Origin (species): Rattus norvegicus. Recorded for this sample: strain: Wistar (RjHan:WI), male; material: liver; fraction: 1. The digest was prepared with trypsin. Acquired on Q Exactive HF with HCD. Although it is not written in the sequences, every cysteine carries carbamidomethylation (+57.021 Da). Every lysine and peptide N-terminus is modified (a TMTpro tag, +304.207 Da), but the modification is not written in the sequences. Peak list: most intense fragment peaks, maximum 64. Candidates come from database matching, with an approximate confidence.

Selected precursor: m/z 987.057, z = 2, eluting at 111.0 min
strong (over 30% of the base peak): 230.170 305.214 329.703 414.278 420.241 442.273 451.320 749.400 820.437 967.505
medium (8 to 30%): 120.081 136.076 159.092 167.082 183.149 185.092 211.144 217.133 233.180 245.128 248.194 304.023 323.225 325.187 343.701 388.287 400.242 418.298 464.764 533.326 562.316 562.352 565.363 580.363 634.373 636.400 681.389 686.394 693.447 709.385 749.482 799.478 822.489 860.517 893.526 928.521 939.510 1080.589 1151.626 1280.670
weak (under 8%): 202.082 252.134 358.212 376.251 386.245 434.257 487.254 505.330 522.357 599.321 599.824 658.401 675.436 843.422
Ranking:
1. DLTDAFLAEIEK 0.99
PTMs: only the fixed ones | Formula: C77[13C]14H147N15[15N]4O28 | Monoisotopic mass: 1972.1014 Da | Share of listed intensity explained: 44% | Bonds covered: 11 of 11 | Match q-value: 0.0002 | Neutral mass: 1972.099 Da | Stretches of unproven order: none
Marked peaks: 451.320 is y1, 749.400 is b4, 420.241 is b1, 305.214 is tag ion, 820.437 is b5, 967.505 is b6, 580.363 is y2, 120.081 is imm. F, 1080.589 is b7, 533.326 is b2, 693.447 is y3, 893.526 is y5, 939.510 is a6, 1151.626 is b8, 562.352 is y2-H2O, 634.373 is b3, 1280.670 is b9, 822.489 is y4, 505.330 is a2, 675.436 is y3-H2O